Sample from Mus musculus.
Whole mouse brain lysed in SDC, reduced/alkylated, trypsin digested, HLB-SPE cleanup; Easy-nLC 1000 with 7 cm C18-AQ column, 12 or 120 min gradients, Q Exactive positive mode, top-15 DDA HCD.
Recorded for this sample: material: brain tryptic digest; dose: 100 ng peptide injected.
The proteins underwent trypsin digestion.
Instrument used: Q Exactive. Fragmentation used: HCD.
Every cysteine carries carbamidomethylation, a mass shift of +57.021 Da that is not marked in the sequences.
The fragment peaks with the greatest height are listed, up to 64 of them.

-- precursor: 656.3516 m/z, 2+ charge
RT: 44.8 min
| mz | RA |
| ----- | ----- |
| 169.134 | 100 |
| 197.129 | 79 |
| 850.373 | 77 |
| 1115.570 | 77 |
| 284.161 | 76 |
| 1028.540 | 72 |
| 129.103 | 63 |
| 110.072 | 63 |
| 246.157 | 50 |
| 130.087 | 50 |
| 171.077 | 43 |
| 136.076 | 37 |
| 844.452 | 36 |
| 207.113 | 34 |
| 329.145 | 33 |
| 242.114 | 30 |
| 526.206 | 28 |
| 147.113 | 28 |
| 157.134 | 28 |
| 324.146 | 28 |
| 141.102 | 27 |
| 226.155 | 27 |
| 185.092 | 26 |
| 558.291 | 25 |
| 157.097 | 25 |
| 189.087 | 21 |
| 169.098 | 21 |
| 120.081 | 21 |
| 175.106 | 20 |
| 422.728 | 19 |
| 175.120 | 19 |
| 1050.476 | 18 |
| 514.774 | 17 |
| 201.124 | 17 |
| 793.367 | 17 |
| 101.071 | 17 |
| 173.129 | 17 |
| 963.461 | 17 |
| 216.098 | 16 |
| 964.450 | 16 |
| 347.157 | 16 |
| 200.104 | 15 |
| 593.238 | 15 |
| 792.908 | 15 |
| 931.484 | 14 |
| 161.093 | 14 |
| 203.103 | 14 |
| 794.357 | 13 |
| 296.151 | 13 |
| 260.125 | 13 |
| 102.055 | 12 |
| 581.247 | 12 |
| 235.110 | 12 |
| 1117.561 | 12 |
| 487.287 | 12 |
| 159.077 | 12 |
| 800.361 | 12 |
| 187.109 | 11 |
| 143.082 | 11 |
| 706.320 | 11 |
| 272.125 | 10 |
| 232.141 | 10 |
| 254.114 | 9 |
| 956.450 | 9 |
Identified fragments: 175.12 [y1+ +R] | 232.14 [y2+ +G] | 844.45 [y8+] | 422.73 [y8++] | 931.48 [y9+ +S] | 1028.54 [y10+ +P] | 514.77 [y10++] | 1115.57 [y11+ +S] | 558.29 [y11++] | 197.13 [b2+ +PV] | 284.16 [b3+ +S] | 169.13 [a2+] | 254.11 [SPS-H2O internal] | 272.13 [SPS internal] | 102.06 [E immonium]
Call: PVSPSPSVLSEGR
Confidence: 99%
PTMs: none | Molecular formula: C56H94N16O20 | Theoretical neutral mass: 1310.6830 Da | Precursor error: +4.3 ppm | Bonds covered: 6 of 12 | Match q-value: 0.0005 | From protein: Calcium-dependent secretion activator 2 (Cadps2, Q8BYR5) | Position in protein: 59-71 | Observed mass: 1310.689 Da